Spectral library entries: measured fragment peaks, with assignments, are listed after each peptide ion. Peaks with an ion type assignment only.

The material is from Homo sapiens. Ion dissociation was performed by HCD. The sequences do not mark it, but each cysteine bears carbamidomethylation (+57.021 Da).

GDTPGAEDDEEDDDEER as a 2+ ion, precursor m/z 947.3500
155.083; 2.4 (int PG)
175.121; 3.0 (y1)
226.120; 2.2 (int PGA)
256.094; 1.8 (b3-18)
274.106; 1.8 (b3)
304.166; 2.3 (y2)
327.171; 2.2 (int TPGA)
355.164; 3.4 (int PGAE)
433.208; 6.9 (y3)
470.192; 7.4 (int PGAED)
481.209; 6.4 (b6-18)
548.234; 3.2 (y4)
778.285; 7.2 (y6)
801.798; 2.2 (y14-18^2)
810.800; 100.0 (y14^2)
852.325; 7.3 (y15-18^2)
861.327; 14.9 (y15^2)
907.339; 2.9 (y7)
1036.380; 7.3 (y8)
1151.397; 12.2 (y9)
1266.441; 17.3 (y10)
1395.487; 12.9 (y11)
1466.532; 5.7 (y12)
1523.543; 8.3 (y13)
Conf.: very high

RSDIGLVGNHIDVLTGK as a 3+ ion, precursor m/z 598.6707
110.072; 46.0 (H immonium)
129.103; 66.5 (y1-18)
130.087; 30.3 (y1-17)
147.114; 29.5 (y1)
186.125; 27.5 (y2-18)
187.109; 10.4 (y2-17)
204.136; 49.6 (y2)
215.140; 7.1 (int LT)
223.157; 8.8 (int HI-28)
244.141; 6.2 (b2)
251.152; 6.5 (int HI)
305.184; 66.6 (y3)
309.133; 7.2 (int GNH)
328.190; 10.1 (int IDV)
342.142; 7.5 (b3-17)
359.170; 54.9 (b3)
366.181; 9.0 (int HID)
418.269; 20.5 (y4)
441.759; 10.6 (y8^2)
472.256; 13.1 (b4)
517.337; 29.5 (y5)
525.281; 28.7 (b10^2)
529.276; 53.6 (b5)
581.825; 8.6 (b11^2)
614.365; 43.3 (a6)
625.338; 6.3 (b6-17)
630.825; 23.1 (b12-17^2)
632.366; 55.2 (y6)
639.338; 65.5 (b12^2)
642.361; 100.0 (b6)
680.359; 8.7 (b13-17^2)
688.872; 20.8 (b13^2)
713.432; 33.6 (a7)
741.432; 41.6 (b7)
745.450; 46.9 (y7)
798.452; 27.6 (b8)
882.509; 7.8 (y8)
884.499; 12.9 (a9)
895.473; 11.6 (b9-17)
912.496; 88.6 (b9)
1032.529; 11.9 (b10-17)
1049.558; 9.7 (b10)
1053.570; 10.6 (y10)
Conf.: very high